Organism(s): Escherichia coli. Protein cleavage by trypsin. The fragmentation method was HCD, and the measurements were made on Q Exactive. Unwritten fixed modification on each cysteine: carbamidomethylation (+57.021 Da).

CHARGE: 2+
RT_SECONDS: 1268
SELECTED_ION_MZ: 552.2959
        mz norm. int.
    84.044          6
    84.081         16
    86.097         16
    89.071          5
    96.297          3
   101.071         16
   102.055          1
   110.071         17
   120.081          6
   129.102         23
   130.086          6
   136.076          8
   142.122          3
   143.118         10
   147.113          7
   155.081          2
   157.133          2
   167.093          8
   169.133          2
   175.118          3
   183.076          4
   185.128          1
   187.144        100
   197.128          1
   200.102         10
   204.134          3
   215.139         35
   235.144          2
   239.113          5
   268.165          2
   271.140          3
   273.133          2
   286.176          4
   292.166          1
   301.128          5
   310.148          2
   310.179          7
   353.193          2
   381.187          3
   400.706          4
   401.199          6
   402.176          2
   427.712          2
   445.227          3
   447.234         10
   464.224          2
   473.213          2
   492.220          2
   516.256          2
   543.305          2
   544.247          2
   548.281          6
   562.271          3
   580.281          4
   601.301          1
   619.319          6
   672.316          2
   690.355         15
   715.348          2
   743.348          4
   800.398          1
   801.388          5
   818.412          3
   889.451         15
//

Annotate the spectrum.
  147.113 y1 +K
  310.179 y2 +Y
  447.234 y3 +H
  548.281 y4 +T
  619.319 y5 +A
  690.355 y6 +A
  818.412 y7 +Q
  889.451 y8 +A
  445.227 y8²⁺
  215.139 b2 +TL
  286.176 b3 +A
  129.102 y1-H2O
  130.086 y1-NH3
  292.166 y2-H2O
  800.398 y7-H2O
  801.388 y7-NH3
  400.706 y7-H2O²⁺
  401.199 y7-NH3²⁺
  197.128 b2-H2O
  268.165 b3-H2O
  187.144 a2
  157.133 internal LA-CO
  185.128 internal LA
  200.102 internal AQ
  239.113 internal TH
  271.140 internal AQA
  273.133 internal HY-CO
  301.128 internal HY
  310.148 internal ATH
  381.187 internal AATH
  402.176 internal THY
  473.213 internal ATHY
  84.044 immonium Q-NH3
  84.081 immonium K-NH3
  86.097 immonium L/I
  101.071 immonium Q
  110.071 immonium H
  136.076 immonium Y

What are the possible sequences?
TLAQAATHYK
Confidence: firm
Lower-ranked matches: none in contention

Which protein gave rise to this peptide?
Methyl-accepting chemotaxis protein II (tar, P07017), residues 96 to 105.